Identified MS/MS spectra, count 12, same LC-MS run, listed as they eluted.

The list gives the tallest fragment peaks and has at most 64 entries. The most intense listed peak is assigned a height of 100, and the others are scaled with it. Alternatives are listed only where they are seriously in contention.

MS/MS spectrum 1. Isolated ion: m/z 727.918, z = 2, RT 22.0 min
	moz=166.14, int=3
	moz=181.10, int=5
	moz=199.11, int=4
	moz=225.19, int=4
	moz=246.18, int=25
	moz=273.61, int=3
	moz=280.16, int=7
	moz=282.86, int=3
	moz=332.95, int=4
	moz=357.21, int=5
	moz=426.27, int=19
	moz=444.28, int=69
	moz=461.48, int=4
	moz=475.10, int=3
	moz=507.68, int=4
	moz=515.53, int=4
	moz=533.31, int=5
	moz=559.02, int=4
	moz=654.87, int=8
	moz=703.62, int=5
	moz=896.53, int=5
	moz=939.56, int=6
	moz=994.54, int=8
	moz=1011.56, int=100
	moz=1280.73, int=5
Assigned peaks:
b9+	1011.56
y4+	444.28
y2+	246.18
y4-H2O+	426.27
b12++	654.87
b9-NH3+	994.54
internal PT-H2O	181.10
b8+	896.53
internal PT	199.11
Ranking:
1. SSLRPLKNDPTVK, probability 90%

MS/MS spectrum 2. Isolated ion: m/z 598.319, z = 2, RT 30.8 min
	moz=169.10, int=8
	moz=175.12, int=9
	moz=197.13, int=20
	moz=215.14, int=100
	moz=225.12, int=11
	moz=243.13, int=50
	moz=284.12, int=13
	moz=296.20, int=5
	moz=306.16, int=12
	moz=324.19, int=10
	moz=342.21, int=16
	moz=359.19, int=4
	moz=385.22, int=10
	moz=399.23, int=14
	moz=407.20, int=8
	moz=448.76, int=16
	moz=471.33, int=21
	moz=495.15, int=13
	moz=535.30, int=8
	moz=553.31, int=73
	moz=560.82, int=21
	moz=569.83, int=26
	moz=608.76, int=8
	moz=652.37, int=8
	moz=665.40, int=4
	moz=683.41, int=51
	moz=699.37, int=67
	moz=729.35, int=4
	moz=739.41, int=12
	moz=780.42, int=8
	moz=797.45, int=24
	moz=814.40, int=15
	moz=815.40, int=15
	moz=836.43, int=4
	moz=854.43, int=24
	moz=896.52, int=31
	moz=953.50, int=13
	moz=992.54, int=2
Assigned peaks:
a2+	215.14
y5+	553.31
b2+	243.13
y8+	854.43
internal VP	197.13
b3+	342.21
y9+	953.50
y7+	739.41
internal PAH	306.16
b2-H2O+	225.12
y3+	385.22
b3-H2O+	324.19
internal PAHT	407.20
internal PA	169.10
y5-H2O+	535.30
y6+	652.37
y8-H2O+	836.43
Ranking:
1. ELVDSVPAHTK, probability 99%

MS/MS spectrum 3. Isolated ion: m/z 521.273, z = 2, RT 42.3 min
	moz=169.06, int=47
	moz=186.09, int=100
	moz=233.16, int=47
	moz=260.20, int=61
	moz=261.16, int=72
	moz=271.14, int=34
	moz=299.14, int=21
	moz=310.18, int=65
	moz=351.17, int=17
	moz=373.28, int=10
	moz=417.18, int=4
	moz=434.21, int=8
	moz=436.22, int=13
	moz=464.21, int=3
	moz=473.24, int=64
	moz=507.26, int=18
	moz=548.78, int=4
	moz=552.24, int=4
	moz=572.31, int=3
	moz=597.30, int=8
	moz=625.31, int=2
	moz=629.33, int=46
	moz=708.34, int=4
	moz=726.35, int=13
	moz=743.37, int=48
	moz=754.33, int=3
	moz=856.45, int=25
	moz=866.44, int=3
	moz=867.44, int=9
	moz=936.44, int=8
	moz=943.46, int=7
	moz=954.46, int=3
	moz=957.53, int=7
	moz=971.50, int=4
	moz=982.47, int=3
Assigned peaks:
b2+	186.09
y2+	310.18
y3+	473.24
y6+	743.37
b2-NH3+	169.06
y5+	629.33
internal NGV	271.14
y7+	856.45
y6-NH3+	726.35
internal NGVY	434.21
y4+	572.31
Ranking:
1. ANLNGVYYK, probability 99%

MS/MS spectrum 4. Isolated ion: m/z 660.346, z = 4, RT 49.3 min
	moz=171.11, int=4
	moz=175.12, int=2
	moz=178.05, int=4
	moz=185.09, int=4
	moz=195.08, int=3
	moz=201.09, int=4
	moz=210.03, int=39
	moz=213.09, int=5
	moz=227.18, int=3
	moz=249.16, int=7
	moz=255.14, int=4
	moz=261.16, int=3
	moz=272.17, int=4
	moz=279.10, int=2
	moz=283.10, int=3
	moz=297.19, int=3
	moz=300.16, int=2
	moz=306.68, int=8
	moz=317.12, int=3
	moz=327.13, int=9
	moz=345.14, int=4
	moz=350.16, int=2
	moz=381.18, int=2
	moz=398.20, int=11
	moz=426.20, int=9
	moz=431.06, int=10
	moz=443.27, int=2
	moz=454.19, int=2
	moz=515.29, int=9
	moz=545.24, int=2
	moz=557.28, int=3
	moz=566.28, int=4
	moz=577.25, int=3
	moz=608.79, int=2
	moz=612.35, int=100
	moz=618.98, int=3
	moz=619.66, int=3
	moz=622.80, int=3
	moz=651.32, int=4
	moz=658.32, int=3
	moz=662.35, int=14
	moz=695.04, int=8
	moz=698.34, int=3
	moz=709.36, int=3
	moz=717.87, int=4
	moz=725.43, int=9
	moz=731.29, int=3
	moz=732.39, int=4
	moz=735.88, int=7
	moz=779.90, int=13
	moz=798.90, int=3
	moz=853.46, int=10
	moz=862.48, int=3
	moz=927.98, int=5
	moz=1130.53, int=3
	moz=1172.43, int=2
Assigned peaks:
y6+	612.35
b3-H2O+	327.13
b4-H2O+	426.20
y7+	725.43
y5+	515.29
y6++	306.68
b2-H2O+	213.09
y18++	927.98
y2+	272.17
b3+	345.14
y21+++	732.39
internal PS	185.09
y2-NH3+	255.14
internal LL	227.18
internal PAK	297.19
y8+	862.48
y18+++	618.98
y1+	175.12
Ranking:
1. ETNVLLNPAKHGGEQTSHIPSGVPR, probability 90%

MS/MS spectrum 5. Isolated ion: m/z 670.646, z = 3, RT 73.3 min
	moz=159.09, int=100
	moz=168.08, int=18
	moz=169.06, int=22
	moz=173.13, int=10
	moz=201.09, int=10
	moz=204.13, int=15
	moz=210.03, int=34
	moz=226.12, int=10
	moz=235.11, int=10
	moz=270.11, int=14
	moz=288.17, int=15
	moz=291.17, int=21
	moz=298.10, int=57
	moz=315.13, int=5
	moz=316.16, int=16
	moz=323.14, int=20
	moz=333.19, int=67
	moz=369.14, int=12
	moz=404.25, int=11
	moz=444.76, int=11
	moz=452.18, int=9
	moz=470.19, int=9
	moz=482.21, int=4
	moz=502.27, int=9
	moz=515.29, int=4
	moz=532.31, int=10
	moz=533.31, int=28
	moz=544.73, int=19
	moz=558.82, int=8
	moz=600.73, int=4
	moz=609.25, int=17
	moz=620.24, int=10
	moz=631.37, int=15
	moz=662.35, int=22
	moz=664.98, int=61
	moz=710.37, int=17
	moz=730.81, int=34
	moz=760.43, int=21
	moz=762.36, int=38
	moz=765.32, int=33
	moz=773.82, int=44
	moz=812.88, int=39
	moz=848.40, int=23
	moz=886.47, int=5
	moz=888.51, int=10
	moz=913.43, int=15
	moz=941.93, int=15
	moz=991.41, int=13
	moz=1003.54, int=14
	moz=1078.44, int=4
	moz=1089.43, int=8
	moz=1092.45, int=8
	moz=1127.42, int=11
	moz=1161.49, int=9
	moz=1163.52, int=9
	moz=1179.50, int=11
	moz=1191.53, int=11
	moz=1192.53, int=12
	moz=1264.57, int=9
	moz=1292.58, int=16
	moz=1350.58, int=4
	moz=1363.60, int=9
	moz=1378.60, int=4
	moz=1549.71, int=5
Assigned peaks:
Imm-W	159.09
y2+	333.19
precursor-NH3+++	664.98
b3-NH3+	298.10
b14-H2O++	773.82
y13++	812.88
y12++	762.36
b13-NH3++	730.81
y4+	533.31
y14++	848.40
b2-NH3+	169.06
y5+	662.35
b10-H2O++	544.73
b2-H2O+	168.08
b11-H2O++	609.25
y2-NH3+	316.16
b9+	991.41
b4-NH3+	369.14
internal EA	201.09
b5-NH3+	470.19
b10-NH3+	1089.43
b3+	315.13
y7-H2O+	886.47
Ranking:
1. QGEATSTRC[+57.0215]DELESLWK, probability 90%

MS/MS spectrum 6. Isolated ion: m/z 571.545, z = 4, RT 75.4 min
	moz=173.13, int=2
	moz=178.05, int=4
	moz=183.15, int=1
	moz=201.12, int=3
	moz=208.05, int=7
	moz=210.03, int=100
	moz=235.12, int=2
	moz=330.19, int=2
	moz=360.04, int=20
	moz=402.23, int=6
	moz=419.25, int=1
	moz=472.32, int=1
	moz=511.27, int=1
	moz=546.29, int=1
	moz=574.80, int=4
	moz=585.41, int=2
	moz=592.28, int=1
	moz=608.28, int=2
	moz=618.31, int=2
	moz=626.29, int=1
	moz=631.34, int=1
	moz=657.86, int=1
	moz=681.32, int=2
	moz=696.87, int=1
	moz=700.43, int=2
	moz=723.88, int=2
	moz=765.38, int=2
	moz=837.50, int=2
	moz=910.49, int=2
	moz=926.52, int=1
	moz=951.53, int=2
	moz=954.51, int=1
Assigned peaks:
b3-H2O+	330.19
b2+	235.12
y6+	700.43
y5+	585.41
y7+	837.50
b5-H2O+	608.28
y8+	951.53
b5+	626.29
y4+	472.32
y11++	657.86
y7++	419.25
b4+	511.27
Ranking:
1. HPLYDSQQSLYNHDIALLR, probability 90%

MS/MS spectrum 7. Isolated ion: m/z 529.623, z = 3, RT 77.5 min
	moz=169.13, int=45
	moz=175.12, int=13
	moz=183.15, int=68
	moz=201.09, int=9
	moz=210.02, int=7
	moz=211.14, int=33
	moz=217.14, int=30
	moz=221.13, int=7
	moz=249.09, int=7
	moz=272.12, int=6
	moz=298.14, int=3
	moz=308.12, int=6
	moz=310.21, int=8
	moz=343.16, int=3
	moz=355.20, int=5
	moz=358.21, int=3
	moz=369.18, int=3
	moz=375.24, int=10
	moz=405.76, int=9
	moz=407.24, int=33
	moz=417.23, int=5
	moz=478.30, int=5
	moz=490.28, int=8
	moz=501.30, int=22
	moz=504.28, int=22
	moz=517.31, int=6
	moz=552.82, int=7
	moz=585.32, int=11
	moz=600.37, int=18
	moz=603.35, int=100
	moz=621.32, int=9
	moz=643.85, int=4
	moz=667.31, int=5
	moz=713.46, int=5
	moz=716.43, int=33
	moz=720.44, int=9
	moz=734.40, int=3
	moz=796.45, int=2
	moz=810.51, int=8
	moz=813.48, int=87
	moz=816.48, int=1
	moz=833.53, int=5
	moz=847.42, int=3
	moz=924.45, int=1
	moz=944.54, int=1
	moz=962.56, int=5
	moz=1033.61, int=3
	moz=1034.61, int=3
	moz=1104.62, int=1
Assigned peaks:
y6+	720.44
y10++	552.82
y9++	517.31
y7+	833.53
y8+	962.56
y4+	478.30
y12-H2O++	643.85
y9+ 13C	1034.61
y9+	1033.61
y8-H2O+	944.54
y10+	1104.62
y7-NH3+	816.48
Ranking:
1. NPAEAAAEINKFIAK, probability 90%

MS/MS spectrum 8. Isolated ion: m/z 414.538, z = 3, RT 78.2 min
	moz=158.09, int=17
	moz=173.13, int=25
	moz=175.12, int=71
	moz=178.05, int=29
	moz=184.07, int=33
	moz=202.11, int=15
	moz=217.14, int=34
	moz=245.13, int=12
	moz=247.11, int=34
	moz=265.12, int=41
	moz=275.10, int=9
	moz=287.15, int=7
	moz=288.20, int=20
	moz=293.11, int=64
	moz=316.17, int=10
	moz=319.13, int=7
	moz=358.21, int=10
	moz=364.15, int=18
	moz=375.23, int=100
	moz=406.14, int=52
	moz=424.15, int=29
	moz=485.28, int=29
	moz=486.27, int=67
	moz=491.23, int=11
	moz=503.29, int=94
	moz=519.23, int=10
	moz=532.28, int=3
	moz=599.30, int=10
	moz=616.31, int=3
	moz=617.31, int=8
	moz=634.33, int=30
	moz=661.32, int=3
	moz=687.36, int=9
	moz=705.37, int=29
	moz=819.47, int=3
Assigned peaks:
y3+	375.23
y4+	503.29
y1+	175.12
y4-NH3+	486.27
b2+	293.11
b3-H2O+	406.14
a2+	265.12
internal MI-CO	217.14
y5+	634.33
b3+	424.15
y4-H2O+	485.28
y6+	705.37
y2+	288.20
y1-NH3+	158.09
internal MI	245.13
y3-NH3+	358.21
internal MIA	316.17
b4-H2O+	519.23
b2-H2O+	275.10
y6-H2O+	687.36
y5-NH3+	617.31
Ranking:
1. EYMIAMQSLR, probability 99%

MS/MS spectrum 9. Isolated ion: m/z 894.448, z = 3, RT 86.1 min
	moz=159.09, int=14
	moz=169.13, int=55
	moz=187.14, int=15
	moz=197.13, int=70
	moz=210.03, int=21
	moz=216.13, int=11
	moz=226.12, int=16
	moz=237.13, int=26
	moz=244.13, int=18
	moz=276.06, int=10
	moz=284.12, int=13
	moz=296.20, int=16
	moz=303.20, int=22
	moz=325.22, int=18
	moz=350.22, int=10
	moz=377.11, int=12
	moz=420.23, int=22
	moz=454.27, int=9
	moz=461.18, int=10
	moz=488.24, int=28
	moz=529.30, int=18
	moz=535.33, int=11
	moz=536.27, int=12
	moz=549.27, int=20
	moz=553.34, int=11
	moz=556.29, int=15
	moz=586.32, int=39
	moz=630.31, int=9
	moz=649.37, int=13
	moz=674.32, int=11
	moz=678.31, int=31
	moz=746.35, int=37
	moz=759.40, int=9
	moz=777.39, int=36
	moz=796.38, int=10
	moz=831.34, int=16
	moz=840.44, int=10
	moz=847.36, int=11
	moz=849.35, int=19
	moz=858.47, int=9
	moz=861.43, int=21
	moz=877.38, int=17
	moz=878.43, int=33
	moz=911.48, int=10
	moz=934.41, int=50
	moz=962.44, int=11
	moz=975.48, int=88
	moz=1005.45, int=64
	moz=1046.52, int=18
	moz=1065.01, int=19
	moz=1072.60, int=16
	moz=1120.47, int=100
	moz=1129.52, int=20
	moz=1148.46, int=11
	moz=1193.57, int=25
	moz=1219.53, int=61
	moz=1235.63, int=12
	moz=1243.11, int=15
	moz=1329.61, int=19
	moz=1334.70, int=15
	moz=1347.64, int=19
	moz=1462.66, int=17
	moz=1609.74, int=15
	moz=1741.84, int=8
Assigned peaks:
y11+	1120.47
b2+	197.13
y10+	1005.45
a2+	169.13
y9+	934.41
y6+	586.32
y7+	746.35
y22++	1193.57
y3+	303.20
y24+++	861.43
y21++	1129.52
y20++	1065.01
y13+	1347.64
internal PVK	325.22
y5+	529.30
internal DK	244.13
y14+	1462.66
b10+	1072.60
b3+	296.20
b12+	1334.70
y23++	1243.11
y15+	1609.74
internal GPE	284.12
b5+	553.34
y13++	674.32
internal DK-CO	216.13
b5-H2O+	535.33
internal PVKE	454.27
b8+	858.47
Ranking:
1. VPVKEGTFTLFDKVDAGMC[+57.0215]GPEGVK, probability 99%

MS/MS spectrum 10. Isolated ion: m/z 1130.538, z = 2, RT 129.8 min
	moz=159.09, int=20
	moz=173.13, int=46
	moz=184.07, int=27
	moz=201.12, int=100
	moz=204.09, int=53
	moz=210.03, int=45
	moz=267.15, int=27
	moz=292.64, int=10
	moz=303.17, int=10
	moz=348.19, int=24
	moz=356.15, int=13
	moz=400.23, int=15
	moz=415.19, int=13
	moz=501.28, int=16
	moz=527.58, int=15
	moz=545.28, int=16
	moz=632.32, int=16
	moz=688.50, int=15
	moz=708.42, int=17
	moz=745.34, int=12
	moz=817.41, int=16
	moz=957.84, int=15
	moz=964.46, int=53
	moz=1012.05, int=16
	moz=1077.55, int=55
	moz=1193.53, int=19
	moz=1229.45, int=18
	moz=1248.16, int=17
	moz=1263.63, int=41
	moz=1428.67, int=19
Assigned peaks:
b2+	201.12
y9+	1077.55
y8+	964.46
a2+	173.13
y10+	1263.63
b3+	348.19
Imm-W	159.09
y7+	817.41
y5+	632.32
Ranking:
1. TVFFAGNEMWIFNADQIEK, probability 90%

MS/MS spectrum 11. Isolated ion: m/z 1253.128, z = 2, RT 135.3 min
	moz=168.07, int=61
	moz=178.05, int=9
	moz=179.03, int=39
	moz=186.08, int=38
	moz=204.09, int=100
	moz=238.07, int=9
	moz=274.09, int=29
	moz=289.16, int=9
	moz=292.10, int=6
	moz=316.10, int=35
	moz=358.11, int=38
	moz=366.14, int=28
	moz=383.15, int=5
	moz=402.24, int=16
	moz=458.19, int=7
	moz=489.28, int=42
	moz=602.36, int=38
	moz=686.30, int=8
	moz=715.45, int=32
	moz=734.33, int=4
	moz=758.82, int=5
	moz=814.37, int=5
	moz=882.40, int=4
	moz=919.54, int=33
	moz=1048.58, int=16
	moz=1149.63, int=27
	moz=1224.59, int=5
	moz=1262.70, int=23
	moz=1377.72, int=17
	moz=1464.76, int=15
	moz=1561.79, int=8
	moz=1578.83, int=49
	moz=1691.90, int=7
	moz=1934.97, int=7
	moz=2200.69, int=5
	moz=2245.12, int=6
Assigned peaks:
y14+	1578.83
y4+	489.28
y5+	602.36
y8+	919.54
y6+	715.45
y10+	1149.63
y11+	1262.70
y12+	1377.72
y9+	1048.58
y3+	402.24
y13+	1464.76
y2+	289.16
y14-NH3+	1561.79
b7+	686.30
y17+	1934.97
b5+	458.19
y15+	1691.90
b4-H2O+	383.15
b8+	814.37
Ranking:
1. AAEEGLDQINSDLTEGFILSLNR, probability 99%

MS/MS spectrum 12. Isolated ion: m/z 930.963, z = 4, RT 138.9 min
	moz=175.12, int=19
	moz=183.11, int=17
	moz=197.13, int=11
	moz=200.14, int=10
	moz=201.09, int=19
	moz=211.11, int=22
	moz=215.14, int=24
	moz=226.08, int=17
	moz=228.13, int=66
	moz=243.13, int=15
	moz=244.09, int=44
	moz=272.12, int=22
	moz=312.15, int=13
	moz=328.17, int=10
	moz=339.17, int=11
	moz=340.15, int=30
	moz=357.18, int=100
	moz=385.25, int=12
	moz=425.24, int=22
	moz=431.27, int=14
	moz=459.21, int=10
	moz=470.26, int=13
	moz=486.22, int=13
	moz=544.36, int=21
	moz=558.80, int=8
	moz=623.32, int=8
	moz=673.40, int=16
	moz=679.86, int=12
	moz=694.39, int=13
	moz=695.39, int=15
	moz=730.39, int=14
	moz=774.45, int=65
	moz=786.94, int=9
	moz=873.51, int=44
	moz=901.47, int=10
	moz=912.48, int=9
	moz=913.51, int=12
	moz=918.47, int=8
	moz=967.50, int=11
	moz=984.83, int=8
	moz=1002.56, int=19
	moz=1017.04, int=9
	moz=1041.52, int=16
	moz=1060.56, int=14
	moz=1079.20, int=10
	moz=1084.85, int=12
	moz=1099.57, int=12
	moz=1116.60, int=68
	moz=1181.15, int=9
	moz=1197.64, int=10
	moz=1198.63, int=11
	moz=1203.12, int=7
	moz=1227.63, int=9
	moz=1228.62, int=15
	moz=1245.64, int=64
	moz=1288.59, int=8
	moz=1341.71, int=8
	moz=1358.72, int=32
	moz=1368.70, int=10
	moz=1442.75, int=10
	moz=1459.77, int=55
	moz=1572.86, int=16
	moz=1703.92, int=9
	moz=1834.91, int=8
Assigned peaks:
b3+	357.18
y9+	1116.60
b2+	228.13
y6+	774.45
y10+	1245.64
y12+	1459.77
y7+	873.51
internal NE	244.09
y11+	1358.72
b3-NH3+	340.15
internal IT	215.14
b2-NH3+	211.11
y4+	544.36
y8+	1002.56
y1+	175.12
internal NE-H2O	226.08
y28+++	1041.52
y13+	1572.86
y5+	673.40
y10-NH3+	1228.62
internal EL	243.13
y12++	730.39
y3+	431.27
internal NELE	486.22
b4+	470.26
y9-NH3+	1099.57
y11++	679.86
internal IT-H2O	197.13
y16++	967.50
b3-H2O+	339.17
y12-NH3+	1442.75
a2+	200.14
internal EVTE	459.21
y14+	1703.92
y13++	786.94
y17++	1017.04
y20++	1181.15
y24+++	912.48
y10-H2O+	1227.63
y10++	623.32
y11-NH3+	1341.71
y9++	558.80
Ranking:
1. INELEGNSEGSDDSKIVVMMITLENEVTELQKR, probability 99%

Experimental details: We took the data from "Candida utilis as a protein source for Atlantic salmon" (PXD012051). The sample originates from Salmo salar. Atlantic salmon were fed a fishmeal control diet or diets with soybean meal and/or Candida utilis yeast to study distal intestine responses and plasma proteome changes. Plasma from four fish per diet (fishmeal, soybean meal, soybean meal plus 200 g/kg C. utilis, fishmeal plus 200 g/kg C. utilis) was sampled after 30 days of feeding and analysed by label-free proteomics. Sample conditions: material: blood plasma. The digest was prepared with trypsin. MS used: Q Exactive.